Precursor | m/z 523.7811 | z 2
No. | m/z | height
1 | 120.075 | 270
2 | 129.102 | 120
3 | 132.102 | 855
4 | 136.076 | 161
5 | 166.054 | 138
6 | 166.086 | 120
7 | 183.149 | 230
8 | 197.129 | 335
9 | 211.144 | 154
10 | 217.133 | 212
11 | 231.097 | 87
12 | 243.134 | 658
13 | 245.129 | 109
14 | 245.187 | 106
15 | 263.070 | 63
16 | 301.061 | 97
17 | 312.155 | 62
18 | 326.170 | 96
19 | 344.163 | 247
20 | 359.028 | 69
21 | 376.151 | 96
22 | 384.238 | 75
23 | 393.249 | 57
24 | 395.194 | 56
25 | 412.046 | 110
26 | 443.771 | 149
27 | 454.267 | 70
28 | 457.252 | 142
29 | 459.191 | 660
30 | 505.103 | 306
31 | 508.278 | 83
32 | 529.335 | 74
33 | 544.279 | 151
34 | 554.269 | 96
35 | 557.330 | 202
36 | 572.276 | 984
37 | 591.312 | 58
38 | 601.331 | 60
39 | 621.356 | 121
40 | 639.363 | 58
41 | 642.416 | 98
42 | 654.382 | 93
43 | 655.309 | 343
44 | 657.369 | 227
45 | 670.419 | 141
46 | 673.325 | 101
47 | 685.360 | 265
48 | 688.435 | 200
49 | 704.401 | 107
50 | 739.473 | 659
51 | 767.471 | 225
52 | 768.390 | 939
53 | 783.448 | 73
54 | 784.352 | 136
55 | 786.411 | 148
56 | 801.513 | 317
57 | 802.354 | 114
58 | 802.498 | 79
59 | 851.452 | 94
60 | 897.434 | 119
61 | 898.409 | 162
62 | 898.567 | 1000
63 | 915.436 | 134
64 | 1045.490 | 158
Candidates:
1) LPVM[Oxidation]DLTEL	0.99
Elemental formula: C46H79N9O16S
Precursor mass error: +10.6 ppm
Bonds covered: 6 of 8
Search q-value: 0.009
Observed mass: 1045.548 Da
Stretches of unproven order: L1-P2, V3-M4
Identified fragments: 572.28 b5, 768.39 b7-H2O, 132.10 y1, 459.19 int. PVM[Oxidation]D, 243.13 y2-H2O, 685.36 b6, 344.16 int. PVM[Oxidation], 183.15 a2, 657.37 a6, 211.14 b2, 544.28 a5, 786.41 b7, 457.25 b4, 897.43 b8-H2O, 673.33 int. PVM[Oxidation]DLT, 376.15 int. M[Oxidation]DL, 554.27 b5-H2O, 851.45 b8-CH4SO, 508.28 b5-CH4SO, 393.25 b4-CH4SO

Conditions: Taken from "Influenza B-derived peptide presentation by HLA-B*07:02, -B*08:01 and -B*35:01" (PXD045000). In terms of species, the sample is from Homo sapiens. Conditions of this sample: strain: C1R.B*35:01; material: B-lymphoblastoid cells; genotype: transfected with HLA-B*35:01; treatment: uninfected; extract: HLA class I peptides immunopurified with W6/32 antibody; fraction: pool 6. Sample preparation did not include digestion with a protease. Spectra were acquired on Q Exactive.